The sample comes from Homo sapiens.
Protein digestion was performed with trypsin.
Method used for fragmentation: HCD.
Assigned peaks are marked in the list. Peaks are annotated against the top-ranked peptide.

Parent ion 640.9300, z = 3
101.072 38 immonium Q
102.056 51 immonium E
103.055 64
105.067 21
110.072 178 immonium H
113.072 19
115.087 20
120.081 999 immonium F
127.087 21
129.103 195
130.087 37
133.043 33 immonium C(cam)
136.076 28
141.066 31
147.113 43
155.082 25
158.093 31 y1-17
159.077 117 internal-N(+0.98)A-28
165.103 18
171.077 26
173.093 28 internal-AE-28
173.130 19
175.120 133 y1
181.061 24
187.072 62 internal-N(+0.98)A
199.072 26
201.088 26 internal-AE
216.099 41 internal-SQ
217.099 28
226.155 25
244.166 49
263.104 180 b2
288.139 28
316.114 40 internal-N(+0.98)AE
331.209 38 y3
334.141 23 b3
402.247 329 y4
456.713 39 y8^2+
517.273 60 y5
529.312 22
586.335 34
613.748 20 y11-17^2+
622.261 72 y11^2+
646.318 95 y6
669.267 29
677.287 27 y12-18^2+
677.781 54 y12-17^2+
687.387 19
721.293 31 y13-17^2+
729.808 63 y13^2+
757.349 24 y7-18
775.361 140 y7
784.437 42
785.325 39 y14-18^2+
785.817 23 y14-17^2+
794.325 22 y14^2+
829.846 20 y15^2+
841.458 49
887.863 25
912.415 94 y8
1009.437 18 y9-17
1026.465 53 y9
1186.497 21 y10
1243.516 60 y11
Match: FN(+0.98)AESQGC(+57.02)NHEEDAGVR (confidence 99%)
Formula: C76H113N25O32S | Monoisotopic mass: 1919.7704 Da | Share of listed intensity explained: 77% | Precursor neutral mass: 1919.768 Da | Residues whose order the peaks leave open: F1-N2, S5-Q6, G15-V16